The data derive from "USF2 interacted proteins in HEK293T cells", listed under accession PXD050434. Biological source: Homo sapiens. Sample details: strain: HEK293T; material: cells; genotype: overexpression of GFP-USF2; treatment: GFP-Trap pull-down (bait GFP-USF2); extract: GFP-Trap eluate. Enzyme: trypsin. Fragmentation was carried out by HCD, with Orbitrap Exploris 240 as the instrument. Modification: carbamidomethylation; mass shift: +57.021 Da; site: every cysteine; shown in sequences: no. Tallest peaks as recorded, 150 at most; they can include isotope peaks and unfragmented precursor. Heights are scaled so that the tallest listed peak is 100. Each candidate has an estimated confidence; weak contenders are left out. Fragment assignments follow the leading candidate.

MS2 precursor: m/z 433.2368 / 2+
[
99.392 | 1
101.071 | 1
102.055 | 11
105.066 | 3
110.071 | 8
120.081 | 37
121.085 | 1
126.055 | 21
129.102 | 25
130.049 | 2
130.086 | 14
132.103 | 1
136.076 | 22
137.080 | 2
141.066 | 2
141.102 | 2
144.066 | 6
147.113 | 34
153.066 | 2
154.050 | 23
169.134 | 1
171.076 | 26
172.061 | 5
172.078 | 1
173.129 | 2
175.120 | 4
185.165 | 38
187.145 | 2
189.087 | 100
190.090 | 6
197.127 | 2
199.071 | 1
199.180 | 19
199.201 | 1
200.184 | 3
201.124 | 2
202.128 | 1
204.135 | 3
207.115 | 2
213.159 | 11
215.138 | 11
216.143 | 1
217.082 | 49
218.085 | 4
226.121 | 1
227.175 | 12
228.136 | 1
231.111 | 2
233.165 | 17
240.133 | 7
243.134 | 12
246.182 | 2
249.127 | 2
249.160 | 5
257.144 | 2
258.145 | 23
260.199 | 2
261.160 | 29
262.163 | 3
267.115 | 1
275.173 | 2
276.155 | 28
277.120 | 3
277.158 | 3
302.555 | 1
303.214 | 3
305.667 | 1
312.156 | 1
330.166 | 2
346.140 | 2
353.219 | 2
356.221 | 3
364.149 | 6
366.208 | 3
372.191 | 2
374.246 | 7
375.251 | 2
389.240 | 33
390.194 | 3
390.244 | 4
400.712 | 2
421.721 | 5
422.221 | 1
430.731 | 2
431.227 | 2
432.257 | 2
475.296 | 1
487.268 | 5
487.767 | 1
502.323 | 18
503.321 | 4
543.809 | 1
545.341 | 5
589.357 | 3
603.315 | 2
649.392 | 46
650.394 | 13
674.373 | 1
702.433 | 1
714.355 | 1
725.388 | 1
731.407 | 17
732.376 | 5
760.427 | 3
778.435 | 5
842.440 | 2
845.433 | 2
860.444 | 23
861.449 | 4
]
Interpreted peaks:
132.103,y1+
260.199,y2+
389.240,y3+
502.323,y4+
649.392,y5+
778.435,y6+
217.082,b2+
364.149,b3+
760.427,y6-H2O+
199.071,b2-H2O+
346.140,b3-H2O+
189.087,a2+
102.055,E immonium
120.081,F immonium
121.085,F immonium isotope
190.090,a2+ isotope
218.085,b2+ isotope
390.244,y3+ isotope
650.394,y5+ isotope
Candidates, best first: {"SEFLEKL": "90%", "FESLEIK": "5%"}
More than one sequence is compatible with the scan.
Modified residues: none
Monoisotopic mass: 864.4593 Da
Mass error: -0.3 ppm
Backbone bonds with an ion: 6 of 6
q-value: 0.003
Order taken from the database: none